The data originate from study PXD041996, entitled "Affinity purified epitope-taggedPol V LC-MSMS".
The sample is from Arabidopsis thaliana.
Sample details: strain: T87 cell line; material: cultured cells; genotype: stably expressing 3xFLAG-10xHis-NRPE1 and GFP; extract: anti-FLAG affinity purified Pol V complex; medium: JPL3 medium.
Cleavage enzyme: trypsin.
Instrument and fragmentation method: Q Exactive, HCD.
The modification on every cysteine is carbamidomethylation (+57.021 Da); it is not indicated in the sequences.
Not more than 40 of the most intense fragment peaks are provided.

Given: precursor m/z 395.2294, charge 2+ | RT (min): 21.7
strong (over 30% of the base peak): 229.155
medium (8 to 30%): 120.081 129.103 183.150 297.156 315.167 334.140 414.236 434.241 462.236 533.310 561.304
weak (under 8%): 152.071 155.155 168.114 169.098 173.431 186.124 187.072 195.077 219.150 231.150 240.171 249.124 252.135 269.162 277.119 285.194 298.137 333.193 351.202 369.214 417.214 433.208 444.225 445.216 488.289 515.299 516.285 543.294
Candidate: KGEFVPL
Conf.: 95%
Competing matches: none in contention
PTMs: none; Matched intensity: 72%; Neutral mass: 788.444 Da; Order taken from the database: K1-G2, P6-L7
Fragment annotation: 229.155: y2, 186.124: b2, 315.167: b3, 462.236: b4, 561.304: b5, 168.114: b2-H2O, 169.098: b2-NH3, 297.156: b3-H2O, 298.137: b3-NH3, 444.225: b4-H2O, 543.294: b5-H2O, 434.241: a4, 533.310: a5, 187.072: internal-GE, 249.124: internal-EF-CO, 277.119: internal-EF, 334.140: internal-GEF, 433.208: internal-GEFV, 120.081: imm F